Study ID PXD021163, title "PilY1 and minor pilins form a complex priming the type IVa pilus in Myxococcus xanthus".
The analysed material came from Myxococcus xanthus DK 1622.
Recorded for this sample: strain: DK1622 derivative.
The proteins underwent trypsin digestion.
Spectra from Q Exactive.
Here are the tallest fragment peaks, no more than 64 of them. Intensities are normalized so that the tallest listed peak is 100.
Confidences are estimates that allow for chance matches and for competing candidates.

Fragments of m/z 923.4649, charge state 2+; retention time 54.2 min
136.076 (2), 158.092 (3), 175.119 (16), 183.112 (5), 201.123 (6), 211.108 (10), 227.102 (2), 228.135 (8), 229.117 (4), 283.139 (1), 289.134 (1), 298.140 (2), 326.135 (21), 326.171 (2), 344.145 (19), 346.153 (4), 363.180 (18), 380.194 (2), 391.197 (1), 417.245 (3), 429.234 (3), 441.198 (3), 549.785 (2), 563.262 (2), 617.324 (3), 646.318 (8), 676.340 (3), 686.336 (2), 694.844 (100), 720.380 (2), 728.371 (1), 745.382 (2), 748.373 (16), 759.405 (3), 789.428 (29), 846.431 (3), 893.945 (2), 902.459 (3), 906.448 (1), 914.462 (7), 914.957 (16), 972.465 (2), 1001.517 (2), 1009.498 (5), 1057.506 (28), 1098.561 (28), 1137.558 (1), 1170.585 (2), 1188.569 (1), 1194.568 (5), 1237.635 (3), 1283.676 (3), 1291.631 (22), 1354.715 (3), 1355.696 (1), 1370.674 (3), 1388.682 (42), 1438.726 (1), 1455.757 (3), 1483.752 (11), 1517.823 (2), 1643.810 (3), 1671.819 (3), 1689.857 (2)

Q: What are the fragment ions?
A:
ion	m/z
imm. Y	136.076
y(1)-NH3	158.092
y(1)	175.119
DL-CO internal	201.123
b(2)-NH3	211.108
b(2)	228.135
DL internal	229.117
y(2)-NH3	289.134
PDL internal	326.171
y(3)-NH3	346.153
y(3)	363.180
b(3)	391.197
y(10)++	549.785
y(5)	563.262
y(6)	676.340
a(6)	720.380
y(13)++	728.371
b(6)	748.373
y(7)	789.428
precursor-H2O++	914.462
precursor-NH3++	914.957
y(9)	1001.517
b(9)	1057.506
y(10)	1098.561
b(10)	1170.585
y(11)-NH3	1237.635
b(11)	1283.676
b(12)	1354.715
y(13)-NH3	1438.726
y(13)	1455.757
b(13)	1483.752
a(15)	1643.810
b(15)	1671.819

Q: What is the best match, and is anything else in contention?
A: LNYSNRPPDLIAEGMR
ID confidence: confident, 99%
Other contenders: none in contention